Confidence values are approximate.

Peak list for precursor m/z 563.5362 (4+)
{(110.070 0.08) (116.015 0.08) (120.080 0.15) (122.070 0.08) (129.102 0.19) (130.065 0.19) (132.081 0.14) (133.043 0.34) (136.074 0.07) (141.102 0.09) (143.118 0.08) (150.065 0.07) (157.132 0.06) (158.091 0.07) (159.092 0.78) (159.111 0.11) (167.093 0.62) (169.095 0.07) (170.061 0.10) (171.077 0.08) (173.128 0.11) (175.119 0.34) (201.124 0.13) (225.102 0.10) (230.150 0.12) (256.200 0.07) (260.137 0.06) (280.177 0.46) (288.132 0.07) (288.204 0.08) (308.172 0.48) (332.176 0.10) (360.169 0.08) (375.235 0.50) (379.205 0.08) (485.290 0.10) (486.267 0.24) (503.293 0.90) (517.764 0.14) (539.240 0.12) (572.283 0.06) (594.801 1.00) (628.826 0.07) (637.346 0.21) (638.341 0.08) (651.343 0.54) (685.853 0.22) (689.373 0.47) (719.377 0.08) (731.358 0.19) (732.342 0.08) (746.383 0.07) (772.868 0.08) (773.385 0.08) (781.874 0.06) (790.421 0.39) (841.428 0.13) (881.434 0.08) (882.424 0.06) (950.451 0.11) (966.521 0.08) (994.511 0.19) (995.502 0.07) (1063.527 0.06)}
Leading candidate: H[+57.0215]LAC[+57.0215]LPREPGLC[+57.0215]TWQSLR (confidence 0.40); [+57.0215]-HLAC[+57.0215]LPREPGLC[+57.0215]TWQSLR (confidence 0.35)
Observed mass: 2250.116 Da
Annotation, assuming the first: imm(H) = 110.070 | imm(C(cam)) = 133.043 | y1-NH3 = 158.091 | imm(W) = 159.092 | a1 = 167.093 | internal SL-CO = 173.128 | y1 = 175.119 | internal SL = 201.124 | internal TW-CO = 260.137 | a2 = 280.177 | internal TW = 288.132 | y2 = 288.204 | b2 = 308.172 | y3 = 375.235 | b3 = 379.205 | y4-NH3 = 486.267 | y4 = 503.293 | b8++ = 517.764 | b4 = 539.240 | b10++ = 594.801 | b11++ = 651.343 | y5 = 689.373 | b12++ = 731.358 | y6 = 790.421 | y7 = 950.451 | y8 = 1063.527

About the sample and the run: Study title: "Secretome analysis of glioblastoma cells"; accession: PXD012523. Sample: Homo sapiens. Recorded for this sample: strain: LN308 glioblastoma cell line; material: conditioned medium (secretome); medium: serum-free DMEM; extract: ethanol-precipitated proteins, tryptic digest. Protein digestion was performed with trypsin. The spectra come from Q Exactive, and fragmentation was by HCD.